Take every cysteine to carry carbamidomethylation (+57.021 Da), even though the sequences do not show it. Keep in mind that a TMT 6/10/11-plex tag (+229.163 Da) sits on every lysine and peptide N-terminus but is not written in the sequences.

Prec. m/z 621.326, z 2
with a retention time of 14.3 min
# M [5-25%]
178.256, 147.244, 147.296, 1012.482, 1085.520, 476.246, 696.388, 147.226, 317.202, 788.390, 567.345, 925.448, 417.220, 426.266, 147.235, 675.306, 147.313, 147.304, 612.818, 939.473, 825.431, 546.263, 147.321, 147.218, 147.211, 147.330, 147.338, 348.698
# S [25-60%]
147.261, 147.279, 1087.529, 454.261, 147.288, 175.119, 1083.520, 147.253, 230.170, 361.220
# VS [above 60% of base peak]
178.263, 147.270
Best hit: SHIEENQR 99%
Mods: only the fixed ones
Formula: C48[13C]4H85N16[15N]O18
Bonds covered: 7 of 7
Residues whose order the peaks leave open: none
Peak annotations:
ion	m/z
b2+	454.261
y1+	175.119
whole tag	230.170
b4+	696.388
b1+	317.202
y6+	788.390
b3+	567.345
y7+	925.448
y3+	417.220
a2+	426.266
y5+	675.306
p-NH3++	612.818
b6+	939.473
b5+	825.431
y4+	546.263
b4++	348.698

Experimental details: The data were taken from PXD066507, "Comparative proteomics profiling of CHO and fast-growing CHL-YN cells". The sample material stems from Cricetulus griseus. Sample conditions: tmt channels: CHO-K1-IgG cells, CHL-YN-IgG cells, lung tissue (triplicates); fraction: 12. The proteins had been digested by trypsin. MS instrument: Orbitrap Fusion Lumos | fragmentation: HCD.